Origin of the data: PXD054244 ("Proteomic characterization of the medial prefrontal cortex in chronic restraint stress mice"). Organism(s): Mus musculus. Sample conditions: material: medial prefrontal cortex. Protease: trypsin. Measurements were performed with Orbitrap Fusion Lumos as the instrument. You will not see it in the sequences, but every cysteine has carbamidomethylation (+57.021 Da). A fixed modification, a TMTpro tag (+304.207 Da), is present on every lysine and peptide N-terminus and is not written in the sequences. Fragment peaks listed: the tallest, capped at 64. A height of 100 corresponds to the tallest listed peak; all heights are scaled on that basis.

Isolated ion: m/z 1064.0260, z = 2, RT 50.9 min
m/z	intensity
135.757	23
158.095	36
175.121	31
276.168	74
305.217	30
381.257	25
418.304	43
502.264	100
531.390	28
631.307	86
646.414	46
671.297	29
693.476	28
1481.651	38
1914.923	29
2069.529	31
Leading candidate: LLDWNSFNSDEPETR (0.99)
Mods: only the fixed ones | Monoisotopic mass: 2126.0241 Da | Bond coverage: 7 of 14 | Precursor neutral mass: 2126.037 Da | Order not shown by the fragments: W4-D10, P12-E13
Peak assignments: 158.095: y1-17; 175.121: y1; 276.168: y2; 305.217: whole tag; 418.304: b1; 502.264: y4; 531.390: b2; 631.307: y5; 646.414: b3; 1481.651: y12